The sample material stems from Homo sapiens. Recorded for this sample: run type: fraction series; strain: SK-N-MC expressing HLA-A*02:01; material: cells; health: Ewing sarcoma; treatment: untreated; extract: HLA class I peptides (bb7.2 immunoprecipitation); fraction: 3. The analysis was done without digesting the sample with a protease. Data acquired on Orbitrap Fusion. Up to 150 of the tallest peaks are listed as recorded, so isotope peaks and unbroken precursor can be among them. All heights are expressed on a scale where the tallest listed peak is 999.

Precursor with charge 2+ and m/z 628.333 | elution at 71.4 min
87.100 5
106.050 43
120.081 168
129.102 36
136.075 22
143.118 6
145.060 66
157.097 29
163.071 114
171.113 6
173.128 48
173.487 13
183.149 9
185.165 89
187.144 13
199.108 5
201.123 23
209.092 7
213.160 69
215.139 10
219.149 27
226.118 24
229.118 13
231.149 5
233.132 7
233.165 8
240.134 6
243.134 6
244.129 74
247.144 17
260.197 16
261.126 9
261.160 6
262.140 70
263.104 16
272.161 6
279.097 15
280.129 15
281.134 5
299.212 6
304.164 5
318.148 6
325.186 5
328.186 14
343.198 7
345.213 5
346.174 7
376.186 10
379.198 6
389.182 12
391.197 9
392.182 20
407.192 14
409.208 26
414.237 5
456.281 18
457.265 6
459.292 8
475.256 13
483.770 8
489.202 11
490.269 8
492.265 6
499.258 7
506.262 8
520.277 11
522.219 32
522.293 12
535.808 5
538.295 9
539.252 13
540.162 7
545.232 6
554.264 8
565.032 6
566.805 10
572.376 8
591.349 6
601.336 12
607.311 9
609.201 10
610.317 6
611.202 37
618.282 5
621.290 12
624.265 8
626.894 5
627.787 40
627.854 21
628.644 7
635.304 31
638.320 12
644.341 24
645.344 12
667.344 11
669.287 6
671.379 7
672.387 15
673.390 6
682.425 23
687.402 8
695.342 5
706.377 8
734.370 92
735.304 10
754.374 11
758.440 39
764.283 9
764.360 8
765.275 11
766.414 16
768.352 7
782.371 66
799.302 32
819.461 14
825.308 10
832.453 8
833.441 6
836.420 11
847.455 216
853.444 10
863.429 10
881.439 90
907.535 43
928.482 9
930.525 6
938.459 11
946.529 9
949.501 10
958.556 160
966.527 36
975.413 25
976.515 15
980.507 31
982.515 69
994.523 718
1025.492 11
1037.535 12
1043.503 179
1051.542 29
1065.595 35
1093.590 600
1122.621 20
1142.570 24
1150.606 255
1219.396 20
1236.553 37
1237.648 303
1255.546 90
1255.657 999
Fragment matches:
1255.657	precursor
994.523	b8
1093.590	b9
1150.606	b10
847.455	b7
1043.503	y9
120.081	immonium F
163.071	y2
734.370	b6
185.165	a2
244.129	y3-H2O
262.140	y3
213.160	b2
782.371	y7-H2O
145.060	y2-H2O
106.050	y1
129.102	int VG-CO
966.527	a8
1065.595	a9
522.219	int DKYD
157.097	int VG
219.149	int FV-CO
409.208	y4
1142.570	y10
201.123	int DL-CO
136.075	immonium Y
392.182	int YDL
1122.621	a10
456.281	b4
247.144	int FV
279.097	int YD
976.515	b8-H2O
328.186	b3
819.461	a7
407.192	int DKY
229.118	int DL
539.252	int YDLF
475.256	int DLFV
601.336	b5-H2O
522.293	y5
1025.492	y9-H2O
520.277	int KYDL
376.186	int DLF
566.805	b10-H2O++
538.295	b9-H2O++
391.197	y4-H2O
928.482	y8
233.165	int LF-CO
506.262	int VDKY
706.377	a6
343.198	int VDK
261.160	int LF
304.164	int FVG
Peptide candidates:
- IVDKYDLFVGS: near certain, 99%
PTMs: none | Formula: C59H90N12O18 | Calculated mass: 1254.6496 Da | Matched intensity: 70% | Bond coverage: 9 of 10 | Organism: Homo sapiens | Observed mass: 1254.651 Da